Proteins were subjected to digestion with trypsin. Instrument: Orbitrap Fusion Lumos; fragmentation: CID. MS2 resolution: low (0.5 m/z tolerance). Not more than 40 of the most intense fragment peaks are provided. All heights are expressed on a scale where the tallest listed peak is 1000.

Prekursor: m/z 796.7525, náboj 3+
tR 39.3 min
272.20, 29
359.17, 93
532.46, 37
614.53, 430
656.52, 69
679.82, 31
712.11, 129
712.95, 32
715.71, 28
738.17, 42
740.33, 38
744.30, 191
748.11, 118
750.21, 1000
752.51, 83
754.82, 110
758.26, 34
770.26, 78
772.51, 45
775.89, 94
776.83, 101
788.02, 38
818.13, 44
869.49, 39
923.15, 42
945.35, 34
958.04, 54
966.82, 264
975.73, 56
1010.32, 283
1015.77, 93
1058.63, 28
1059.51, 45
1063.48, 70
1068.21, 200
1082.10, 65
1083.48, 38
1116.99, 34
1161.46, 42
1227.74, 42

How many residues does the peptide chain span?
The peptide is 16 residues long.

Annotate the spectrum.
272.20 [y2+ +PR], 1161.46 [y9+], 1015.77 [y15++], 359.17 [b1+ +(tmt)-E], 1227.74 [b7+], 614.53 [b7++], 775.89 [b10++ +PPE], 975.73 [b13++ +GWR], 740.33 [y6-H3PO4+], 869.49 [y7-H3PO4+], 1063.48 [y9-H3PO4+], 818.13 [y12-H3PO4++], 958.04 [y14-H2O++], 1010.32 [b14-H3PO4++], 1058.63 [b15-H3PO4++]

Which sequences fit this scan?
  (tmt)-EPAETLK(tmt)PPEGWRS(ph)PR 99%

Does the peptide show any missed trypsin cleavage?
Cleavage did not occur after R13; the total is 1.